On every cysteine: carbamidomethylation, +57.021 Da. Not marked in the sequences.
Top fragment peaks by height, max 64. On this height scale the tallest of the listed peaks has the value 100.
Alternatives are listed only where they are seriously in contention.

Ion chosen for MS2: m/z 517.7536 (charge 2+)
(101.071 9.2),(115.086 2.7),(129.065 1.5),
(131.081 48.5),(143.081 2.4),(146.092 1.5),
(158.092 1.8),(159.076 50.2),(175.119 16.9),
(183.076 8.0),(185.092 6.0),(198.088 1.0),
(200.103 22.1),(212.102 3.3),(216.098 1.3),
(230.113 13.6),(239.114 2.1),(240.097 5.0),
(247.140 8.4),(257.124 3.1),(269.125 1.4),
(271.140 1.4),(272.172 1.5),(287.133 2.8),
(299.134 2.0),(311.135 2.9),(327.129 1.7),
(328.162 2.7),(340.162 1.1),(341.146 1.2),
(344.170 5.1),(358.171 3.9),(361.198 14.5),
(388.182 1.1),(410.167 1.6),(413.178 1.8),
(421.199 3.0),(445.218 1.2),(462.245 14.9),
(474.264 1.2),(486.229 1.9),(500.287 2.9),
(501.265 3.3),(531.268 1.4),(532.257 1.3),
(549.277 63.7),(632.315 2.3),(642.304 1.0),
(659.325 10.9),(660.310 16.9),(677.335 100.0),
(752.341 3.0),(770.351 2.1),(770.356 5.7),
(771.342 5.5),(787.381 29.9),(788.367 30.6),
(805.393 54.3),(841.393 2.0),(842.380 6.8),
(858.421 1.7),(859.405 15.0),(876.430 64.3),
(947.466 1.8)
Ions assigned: 101.071 imm. Q, 115.086 internal AA-CO, 131.081 a(2), 143.081 internal AA, 158.092 y(1)-NH3, 159.076 b(2), 175.119 y(1), 198.088 internal QS-H2O, 200.103 internal AQ, 212.102 b(3)-H2O, 216.098 internal QS, 230.113 b(3), 257.124 internal QQ, 271.140 internal AAQ, 328.162 internal AQQ, 340.162 b(4)-H2O, 341.146 b(4)-NH3, 344.170 y(2)-NH3, 358.171 b(4), 361.198 y(2), 445.218 y(3)-NH3, 462.245 y(3), 486.229 b(5), 531.268 y(4)-H2O, 549.277 y(4), 659.325 y(5)-H2O, 660.310 y(5)-NH3, 677.335 y(5), 787.381 y(6)-H2O, 788.367 y(6)-NH3, 805.393 y(6), 842.380 b(8)-H2O, 858.421 y(7)-H2O, 859.405 y(7)-NH3, 876.430 y(7), 947.466 y(8)
Best hit: SAAQQSTWR, 99%
Formula: C43H67N15O15
Bonds covered: 8 of 8
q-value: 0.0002

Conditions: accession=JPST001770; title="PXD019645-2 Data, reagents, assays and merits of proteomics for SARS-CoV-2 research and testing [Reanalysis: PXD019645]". Peptides were produced with trypsin as the protease. Instrument | Orbitrap Fusion Lumos.